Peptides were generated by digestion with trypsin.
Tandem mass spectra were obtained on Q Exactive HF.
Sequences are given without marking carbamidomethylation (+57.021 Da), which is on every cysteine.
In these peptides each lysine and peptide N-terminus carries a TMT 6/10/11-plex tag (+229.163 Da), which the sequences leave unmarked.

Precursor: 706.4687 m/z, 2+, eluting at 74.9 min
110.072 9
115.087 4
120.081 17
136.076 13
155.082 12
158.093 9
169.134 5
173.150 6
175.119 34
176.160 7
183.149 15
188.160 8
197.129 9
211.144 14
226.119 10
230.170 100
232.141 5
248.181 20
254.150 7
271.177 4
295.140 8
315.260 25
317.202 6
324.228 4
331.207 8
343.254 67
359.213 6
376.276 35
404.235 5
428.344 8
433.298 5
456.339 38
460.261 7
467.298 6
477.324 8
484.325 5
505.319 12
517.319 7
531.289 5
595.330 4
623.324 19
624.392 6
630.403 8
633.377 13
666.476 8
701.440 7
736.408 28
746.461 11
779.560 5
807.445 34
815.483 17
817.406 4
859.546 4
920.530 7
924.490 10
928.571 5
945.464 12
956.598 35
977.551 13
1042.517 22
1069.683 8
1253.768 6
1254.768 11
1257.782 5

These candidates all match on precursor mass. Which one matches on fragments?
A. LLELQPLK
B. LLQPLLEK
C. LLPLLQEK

Option C. b and y ions matched to peaks: 5 for A, 6 for B and 11 for C.

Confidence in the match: 0.99
Annotation:
376.276  y1
505.319  y2
633.377  y3
746.461  y4
859.546  y5
956.598  y6
1069.683  y7
343.254  b1
456.339  b2
666.476  b4
779.560  b5
315.260  a1
428.344  a2
324.228  internal LPL
230.170  whole tag